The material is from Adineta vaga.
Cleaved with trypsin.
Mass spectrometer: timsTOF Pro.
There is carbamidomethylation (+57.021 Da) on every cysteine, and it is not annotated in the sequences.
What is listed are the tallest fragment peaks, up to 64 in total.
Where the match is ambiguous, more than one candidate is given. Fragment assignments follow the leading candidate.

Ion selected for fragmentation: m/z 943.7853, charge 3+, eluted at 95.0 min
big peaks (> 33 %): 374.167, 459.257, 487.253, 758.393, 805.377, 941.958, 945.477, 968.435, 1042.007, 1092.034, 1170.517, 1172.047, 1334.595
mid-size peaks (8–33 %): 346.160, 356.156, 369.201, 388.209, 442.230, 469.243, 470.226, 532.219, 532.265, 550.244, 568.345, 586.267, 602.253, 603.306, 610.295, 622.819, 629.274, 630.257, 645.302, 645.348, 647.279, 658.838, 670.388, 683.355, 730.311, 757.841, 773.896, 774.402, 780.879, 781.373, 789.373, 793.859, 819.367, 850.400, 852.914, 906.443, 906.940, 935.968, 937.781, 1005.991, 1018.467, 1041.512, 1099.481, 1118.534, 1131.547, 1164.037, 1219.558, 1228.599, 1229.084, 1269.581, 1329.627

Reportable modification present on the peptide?
No, nothing to report.

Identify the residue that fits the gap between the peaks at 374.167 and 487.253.
The difference is 113.086, which corresponds to leucine or isoleucine (L/I), residue mass 113.084.

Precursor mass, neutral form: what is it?
It is 2828.334 Da, since (m/z − 1.00728) × 3 gives that value.

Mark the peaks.
356.156,b4-H2O
369.201,y3
374.167,b4
459.257,a5
469.243,b5-H2O
470.226,b5-NH3
487.253,b5
532.265,y4
550.244,y8++
629.274,b6-H2O
630.257,b6-NH3
645.348,y5
647.279,b6
730.311,b7-H2O
757.841,y12++
805.377,y6
819.367,b8
906.443,y15++
906.940,y15++ isotope
937.781,prec-H2O+++
941.958,y16++
968.435,y7
1005.991,y17++
1018.467,b10
1041.512,y18++
1042.007,y18++ isotope
1092.034,y19++
1099.481,y8
1131.547,b11
1170.517,y9
1172.047,y20++
1228.599,y21++
1269.581,y10

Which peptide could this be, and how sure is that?
* ATSNICTAQALLANMVAMYCLYHGR (99%)

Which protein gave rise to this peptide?
Histone-lysine N-methyltransferase, H3 lysine-79 specific (EDS130_LOCUS8222, A0A813X2P3, Adineta ricciae), residues 363 to 387; number of other genes with the same peptide: 6.